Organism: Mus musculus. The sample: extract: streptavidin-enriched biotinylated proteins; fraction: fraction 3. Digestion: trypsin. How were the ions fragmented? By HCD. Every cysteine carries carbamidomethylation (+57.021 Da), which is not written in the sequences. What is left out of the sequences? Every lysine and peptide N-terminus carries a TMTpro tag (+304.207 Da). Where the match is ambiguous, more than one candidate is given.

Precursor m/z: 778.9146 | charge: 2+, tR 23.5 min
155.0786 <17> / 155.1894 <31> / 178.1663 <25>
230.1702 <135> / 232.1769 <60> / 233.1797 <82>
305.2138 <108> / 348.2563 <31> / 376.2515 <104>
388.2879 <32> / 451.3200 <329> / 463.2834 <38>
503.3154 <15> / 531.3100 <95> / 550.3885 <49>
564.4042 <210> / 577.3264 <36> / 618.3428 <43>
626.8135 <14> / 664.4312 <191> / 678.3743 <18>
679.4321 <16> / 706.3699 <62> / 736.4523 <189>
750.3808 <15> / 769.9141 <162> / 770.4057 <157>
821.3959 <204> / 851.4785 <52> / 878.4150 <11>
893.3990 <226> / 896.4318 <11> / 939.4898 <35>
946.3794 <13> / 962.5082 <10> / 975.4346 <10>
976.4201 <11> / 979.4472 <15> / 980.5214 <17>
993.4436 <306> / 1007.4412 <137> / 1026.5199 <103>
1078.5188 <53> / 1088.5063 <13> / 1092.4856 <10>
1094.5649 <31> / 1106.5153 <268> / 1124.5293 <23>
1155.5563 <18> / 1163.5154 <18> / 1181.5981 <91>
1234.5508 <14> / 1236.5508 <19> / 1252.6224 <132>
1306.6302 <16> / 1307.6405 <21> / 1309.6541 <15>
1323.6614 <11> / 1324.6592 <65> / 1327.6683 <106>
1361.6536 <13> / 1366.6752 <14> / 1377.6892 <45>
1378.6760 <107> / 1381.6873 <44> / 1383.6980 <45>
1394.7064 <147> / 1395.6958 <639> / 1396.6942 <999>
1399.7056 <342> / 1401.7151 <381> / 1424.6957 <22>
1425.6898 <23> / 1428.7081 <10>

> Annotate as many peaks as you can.
451.3200 y1; 550.3885 y2; 664.4312 y3; 939.4898 y5; 1026.5199 y6; 1155.5563 y7; 531.3100 b2; 618.3428 b3; 893.3990 b5; 1007.4412 b6; 1106.5153 b7; 1088.5063 b7-H2O; 503.3154 a2; 979.4472 a6; 1078.5188 a7; 769.9141 precursor-H2O^2+; 770.4057 precursor-NH3^2+; 305.2138 intact tag

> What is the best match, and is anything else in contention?
PESCDNVK, probability 99%

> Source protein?
Kinesin-like protein KIF3A (Kif3a, P28741), residues 9 to 16.